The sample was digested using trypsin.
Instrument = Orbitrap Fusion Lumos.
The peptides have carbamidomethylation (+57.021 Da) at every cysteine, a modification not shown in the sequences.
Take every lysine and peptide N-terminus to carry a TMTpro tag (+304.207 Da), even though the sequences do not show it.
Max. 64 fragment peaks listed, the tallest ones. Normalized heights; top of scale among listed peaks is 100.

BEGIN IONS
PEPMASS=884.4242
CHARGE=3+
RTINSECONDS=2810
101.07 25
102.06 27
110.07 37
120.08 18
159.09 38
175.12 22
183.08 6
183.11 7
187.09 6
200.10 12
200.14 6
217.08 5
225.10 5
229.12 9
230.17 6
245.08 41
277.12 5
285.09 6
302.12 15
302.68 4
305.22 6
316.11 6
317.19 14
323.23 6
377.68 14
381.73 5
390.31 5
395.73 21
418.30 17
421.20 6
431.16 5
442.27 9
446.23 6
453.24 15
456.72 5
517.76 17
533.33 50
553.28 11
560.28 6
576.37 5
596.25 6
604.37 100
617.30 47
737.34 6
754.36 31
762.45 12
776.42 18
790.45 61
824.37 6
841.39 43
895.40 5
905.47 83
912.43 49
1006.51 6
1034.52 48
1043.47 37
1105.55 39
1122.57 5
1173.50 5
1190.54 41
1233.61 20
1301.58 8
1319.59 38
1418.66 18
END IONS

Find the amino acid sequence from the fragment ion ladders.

For precursor m/z 884.4242 and charge 3+: neutral mass 2650.251 Da.

Take water plus a proton (19.018) as the start and read the y series from the C-terminus:
y1 175.12: +156.10 = R
y3 317.19: +142.07 = possibly A + A
y4 446.23: +129.04 = E
y5 560.28: +114.05 = N
y6 617.30: +57.02 = G
y7 754.36: +137.06 = H
y8 841.39: +87.03 = S
y9 912.43: +71.04 = A
y10 1043.47: +131.04 = M
y11 1190.54: +147.07 = F
y12 1319.59: +129.05 = E
y13 1418.66: +99.07 = V
Spacing between the final y ion and MH+: 1232.60 = a gap, not read here

Starting from a proton (1.007), the b series reads from the N-terminus:
b1 418.30: +417.29 = L/I with the terminal +304.21
b2 533.33: +115.03 = D
b3 604.37: +71.04 = A
b4 790.45: +186.08 = W
b5 905.47: +115.02 = D
b6 1034.52: +129.05 = E
b7 1105.55: +71.03 = A
b8 1233.61: +128.06 = Q

These steps get as far as LDAWDEAQVEFMASHGNE[142.07]R, leaving the gaps open. Any L could be I.

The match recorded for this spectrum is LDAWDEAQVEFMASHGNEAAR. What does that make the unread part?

142.07 = AA (calculated 142.074)
Calculated mass 2650.241 Da; observed 2650.251 Da.

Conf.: 99%
Marked peaks: 101.07 (imm(Q)), 102.06 (imm(E)), 110.07 (imm(H)), 120.08 (imm(F)), 159.09 (imm(W)), 175.12 (y1), 200.10 (internal-AQ), 217.08 (internal-DE-CO), 225.10 (internal-SH), 229.12 (internal-VE), 245.08 (internal-DE), 277.12 (internal-EF), 302.12 (internal-WD), 305.22 (tag ion), 316.11 (internal-DEA), 317.19 (y3), 377.68 (y7 2+), 390.31 (a1), 418.30 (b1), 421.20 (y8 2+), 431.16 (internal-WDE), 446.23 (y4), 456.72 (y9 2+), 533.33 (b2), 560.28 (y5), 576.37 (a3), 604.37 (b3), 617.30 (y6), 737.34 (y7-NH3), 754.36 (y7), 762.45 (a4), 790.45 (b4), 824.37 (y8-NH3), 841.39 (y8), 895.40 (y9-NH3), 905.47 (b5), 912.43 (y9), 1006.51 (a6), 1034.52 (b6), 1043.47 (y10), 1105.55 (b7), 1190.54 (y11), 1233.61 (b8), 1301.58 (y12-H2O), 1319.59 (y12), 1418.66 (y13)